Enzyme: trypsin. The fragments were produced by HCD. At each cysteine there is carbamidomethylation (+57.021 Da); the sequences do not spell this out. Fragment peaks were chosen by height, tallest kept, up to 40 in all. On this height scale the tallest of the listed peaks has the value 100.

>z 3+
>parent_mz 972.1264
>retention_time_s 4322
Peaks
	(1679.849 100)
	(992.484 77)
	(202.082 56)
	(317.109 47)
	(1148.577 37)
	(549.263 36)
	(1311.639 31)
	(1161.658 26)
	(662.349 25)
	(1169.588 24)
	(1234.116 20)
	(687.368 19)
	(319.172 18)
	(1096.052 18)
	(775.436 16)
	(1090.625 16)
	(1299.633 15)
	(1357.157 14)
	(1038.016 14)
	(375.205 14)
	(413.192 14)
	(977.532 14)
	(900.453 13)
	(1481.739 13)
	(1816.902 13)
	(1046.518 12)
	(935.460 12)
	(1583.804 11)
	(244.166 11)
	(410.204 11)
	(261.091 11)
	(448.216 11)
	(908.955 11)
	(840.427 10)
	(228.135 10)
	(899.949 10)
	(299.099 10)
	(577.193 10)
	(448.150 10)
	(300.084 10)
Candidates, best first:
#1 NSDMEFVQFHPTGIYGVGCLITEGSR, 99%
Formula: C127H192N34O41S2 | Precursor mass error: +5.1 ppm | Intensity explained: 86% | Measured neutral mass: 2913.357 Da
What each peak is: {"319.172": "y3", "448.216": "y4", "549.263": "y5", "662.349": "y6", "775.436": "y7", "935.460": "y8", "992.484": "y9", "1148.577": "y11", "1311.639": "y12", "1481.739": "y14", "1679.849": "y16", "840.427": "y16^2", "1816.902": "y17", "908.955": "y17^2", "1046.518": "y19^2", "1096.052": "y20^2", "1169.588": "y21^2", "1234.116": "y22^2", "1299.633": "y23^2", "202.082": "b2", "317.109": "b3", "448.150": "b4", "577.193": "b5", "899.949": "y17-H2O^2", "1038.016": "y19-NH3^2", "299.099": "b3-H2O", "300.084": "b3-NH3", "228.135": "int. VQ", "261.091": "int. ME", "375.205": "int. FVQ", "413.192": "int. QFH", "900.453": "y17-H2O^2 isotope"}